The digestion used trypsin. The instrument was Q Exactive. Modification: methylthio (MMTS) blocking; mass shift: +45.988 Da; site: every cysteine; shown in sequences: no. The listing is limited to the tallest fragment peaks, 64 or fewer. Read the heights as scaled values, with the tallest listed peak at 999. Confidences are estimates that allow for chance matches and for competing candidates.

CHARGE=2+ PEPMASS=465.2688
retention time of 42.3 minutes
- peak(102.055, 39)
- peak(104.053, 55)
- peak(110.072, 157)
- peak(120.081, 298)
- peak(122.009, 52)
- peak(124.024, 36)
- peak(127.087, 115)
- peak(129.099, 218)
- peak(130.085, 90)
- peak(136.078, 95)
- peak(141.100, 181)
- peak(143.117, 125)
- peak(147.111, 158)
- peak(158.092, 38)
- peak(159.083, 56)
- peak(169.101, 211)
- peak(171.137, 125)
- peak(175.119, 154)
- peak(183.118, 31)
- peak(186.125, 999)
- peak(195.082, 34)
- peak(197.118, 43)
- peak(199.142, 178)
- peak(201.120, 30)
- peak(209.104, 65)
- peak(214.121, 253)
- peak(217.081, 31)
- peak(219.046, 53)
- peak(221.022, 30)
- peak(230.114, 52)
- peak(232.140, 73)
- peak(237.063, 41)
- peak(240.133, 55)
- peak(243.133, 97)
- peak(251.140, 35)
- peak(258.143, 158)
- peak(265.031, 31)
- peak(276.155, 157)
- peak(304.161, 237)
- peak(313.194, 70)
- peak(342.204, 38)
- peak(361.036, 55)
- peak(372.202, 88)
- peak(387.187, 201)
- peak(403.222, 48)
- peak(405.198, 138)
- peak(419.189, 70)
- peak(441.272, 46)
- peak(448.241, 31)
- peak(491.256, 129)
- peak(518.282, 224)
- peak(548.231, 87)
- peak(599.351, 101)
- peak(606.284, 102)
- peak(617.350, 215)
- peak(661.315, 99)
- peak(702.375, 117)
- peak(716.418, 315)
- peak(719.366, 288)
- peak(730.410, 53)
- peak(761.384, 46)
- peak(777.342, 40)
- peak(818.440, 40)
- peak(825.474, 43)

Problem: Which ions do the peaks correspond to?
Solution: 147.111 [y1 +K], 276.155 [y2 +E], 405.198 [y3 +E], 518.282 [y4 +I], 617.350 [y5 +V], 716.418 [y6 +V], 214.121 [b2 +NV], 130.085 [y1-NH3], 258.143 [y2-H2O], 387.187 [y3-H2O], 186.125 [a2], 342.204 [VIE internal], 441.272 [VVIE internal], 102.055 [imm. E]

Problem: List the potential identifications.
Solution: NVVVIEEK
Match probability: 99%